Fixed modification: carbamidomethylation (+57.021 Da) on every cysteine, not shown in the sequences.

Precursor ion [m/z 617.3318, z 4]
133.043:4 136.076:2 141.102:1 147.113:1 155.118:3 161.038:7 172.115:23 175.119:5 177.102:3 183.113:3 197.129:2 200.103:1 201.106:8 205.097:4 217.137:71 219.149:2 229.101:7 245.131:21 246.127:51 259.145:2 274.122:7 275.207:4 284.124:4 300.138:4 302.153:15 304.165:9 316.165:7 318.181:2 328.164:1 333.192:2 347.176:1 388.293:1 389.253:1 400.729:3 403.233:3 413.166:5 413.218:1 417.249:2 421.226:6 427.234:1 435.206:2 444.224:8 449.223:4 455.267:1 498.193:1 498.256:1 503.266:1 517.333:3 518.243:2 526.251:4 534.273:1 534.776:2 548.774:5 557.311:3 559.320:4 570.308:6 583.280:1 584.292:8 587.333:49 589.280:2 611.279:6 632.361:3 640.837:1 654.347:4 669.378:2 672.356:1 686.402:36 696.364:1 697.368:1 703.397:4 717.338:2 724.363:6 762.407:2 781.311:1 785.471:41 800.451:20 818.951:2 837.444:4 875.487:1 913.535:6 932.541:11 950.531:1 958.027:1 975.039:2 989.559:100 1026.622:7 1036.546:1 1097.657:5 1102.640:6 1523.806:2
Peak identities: 147.11 (y1 +K); 275.21 (y2 +K); 388.29 (y3 +L); 517.33 (y4 +E); 632.36 (y5 +D); 703.40 (y6 +A); 800.45 (y7 +P); 400.73 (y7++); 913.54 (y8 +L); 1026.62 (y9 +L); 1097.66 (y10 +A); 1523.81 (y14); 762.41 (y14++); 818.95 (y15++ +L); 875.49 (y16++ +L); 975.04 (y18++ +AQ); 274.12 (b2 +CI); 518.24 (b4 +PF); 589.28 (b5 +A); 717.34 (b6 +Q); 133.04 (a1); 246.13 (a2)
Match: CIPFAQLLDSSHALLPADELKK (99%)
Modifications: only the fixed ones; Calculated mass: 2465.2988 Da; Precursor mass error: -0.3 ppm; Explained intensity: 19%; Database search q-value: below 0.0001; Source protein: Sulfurtransferase (KK1_036744, A0A151RH20); Location: 238-259; Precursor neutral mass: 2465.298 Da

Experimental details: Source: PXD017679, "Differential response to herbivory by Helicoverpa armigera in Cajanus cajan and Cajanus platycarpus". Sample: Cajanus cajan. Sample conditions: material: leaf. Cleavage enzyme: trypsin. Acquisition was done on Q Exactive HF.